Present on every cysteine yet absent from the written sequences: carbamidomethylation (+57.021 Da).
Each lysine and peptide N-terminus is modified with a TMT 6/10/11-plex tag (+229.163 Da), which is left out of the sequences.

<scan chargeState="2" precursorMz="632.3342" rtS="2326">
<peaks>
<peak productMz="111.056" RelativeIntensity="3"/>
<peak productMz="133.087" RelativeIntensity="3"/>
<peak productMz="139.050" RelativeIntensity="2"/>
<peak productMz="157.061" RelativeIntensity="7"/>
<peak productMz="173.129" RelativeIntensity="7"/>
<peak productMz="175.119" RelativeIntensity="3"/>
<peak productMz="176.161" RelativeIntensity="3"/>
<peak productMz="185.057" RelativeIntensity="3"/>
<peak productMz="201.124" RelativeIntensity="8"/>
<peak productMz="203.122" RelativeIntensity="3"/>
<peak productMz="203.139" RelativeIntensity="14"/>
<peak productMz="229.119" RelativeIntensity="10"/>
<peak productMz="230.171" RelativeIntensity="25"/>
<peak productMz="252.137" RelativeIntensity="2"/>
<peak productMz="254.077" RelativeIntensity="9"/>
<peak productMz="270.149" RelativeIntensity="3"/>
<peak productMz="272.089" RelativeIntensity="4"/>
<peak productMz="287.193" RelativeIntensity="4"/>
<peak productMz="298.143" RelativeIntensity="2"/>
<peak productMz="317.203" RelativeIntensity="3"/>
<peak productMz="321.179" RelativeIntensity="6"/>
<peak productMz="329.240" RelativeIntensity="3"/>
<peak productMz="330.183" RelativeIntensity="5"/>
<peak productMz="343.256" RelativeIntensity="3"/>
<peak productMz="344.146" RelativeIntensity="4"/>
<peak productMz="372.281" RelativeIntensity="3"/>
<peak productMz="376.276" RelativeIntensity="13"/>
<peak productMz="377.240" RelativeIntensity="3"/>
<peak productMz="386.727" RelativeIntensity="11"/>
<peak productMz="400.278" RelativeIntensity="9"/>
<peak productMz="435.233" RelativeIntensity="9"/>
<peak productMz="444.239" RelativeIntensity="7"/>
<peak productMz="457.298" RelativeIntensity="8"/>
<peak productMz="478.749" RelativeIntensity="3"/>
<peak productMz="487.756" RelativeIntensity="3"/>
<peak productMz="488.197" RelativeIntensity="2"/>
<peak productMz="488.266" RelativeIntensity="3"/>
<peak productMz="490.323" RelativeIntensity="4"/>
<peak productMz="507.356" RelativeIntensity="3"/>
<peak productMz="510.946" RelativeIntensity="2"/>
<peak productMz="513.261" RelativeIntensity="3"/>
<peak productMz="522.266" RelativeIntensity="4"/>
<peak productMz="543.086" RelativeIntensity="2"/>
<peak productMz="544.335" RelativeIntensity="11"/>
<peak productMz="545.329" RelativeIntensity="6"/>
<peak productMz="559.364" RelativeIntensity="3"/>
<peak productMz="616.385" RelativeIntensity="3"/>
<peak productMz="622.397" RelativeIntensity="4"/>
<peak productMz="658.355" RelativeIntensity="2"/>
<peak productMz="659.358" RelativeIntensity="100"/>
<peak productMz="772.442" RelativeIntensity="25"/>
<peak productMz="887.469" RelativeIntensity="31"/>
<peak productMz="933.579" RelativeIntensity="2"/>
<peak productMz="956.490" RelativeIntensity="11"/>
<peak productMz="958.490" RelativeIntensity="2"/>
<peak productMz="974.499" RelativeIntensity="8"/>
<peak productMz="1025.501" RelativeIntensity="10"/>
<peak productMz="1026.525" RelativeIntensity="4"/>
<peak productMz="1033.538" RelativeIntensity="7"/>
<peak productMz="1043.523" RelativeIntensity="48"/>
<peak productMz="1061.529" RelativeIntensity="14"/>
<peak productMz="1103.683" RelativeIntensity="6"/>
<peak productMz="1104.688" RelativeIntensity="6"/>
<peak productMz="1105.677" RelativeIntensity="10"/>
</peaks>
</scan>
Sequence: GLGSDLDSSLA, 0.99
Elemental formula: C50[13C]4H91N12[15N]O21 | Calculated mass: 1262.6557 Da | Bonds covered: 9 of 10 | Protein: Clathrin coat assembly protein AP180 (Snap91, Q61548) | Location: 750-760 | Species: Mus musculus | Measured neutral mass: 1262.654 Da | Peptide ends: one end was not made by the enzyme | Order taken from the database: L10-A11
Fragment assignments:
659.358  b5
1043.523  b9-H2O
887.469  b7
230.171  whole tag
772.442  b6
203.139  y2
1061.529  b9
956.490  b8-H2O
544.335  b4
229.119  internal DL
400.278  b2
457.298  b3
974.499  b8
201.124  internal SL
173.129  internal SL-CO
1033.538  a9
344.146  internal DLD
287.193  b1
372.281  a2

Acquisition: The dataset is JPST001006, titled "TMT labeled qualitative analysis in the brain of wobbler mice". Organism(s): Mus musculus. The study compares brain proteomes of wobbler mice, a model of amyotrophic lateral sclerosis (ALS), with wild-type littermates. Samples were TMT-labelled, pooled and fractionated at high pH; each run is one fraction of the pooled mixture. Conditions of this sample: material: brain; tmt mix: wobbler and wild type; fraction: 5. Protease: trypsin. Tandem mass spectra were obtained on Q Exactive.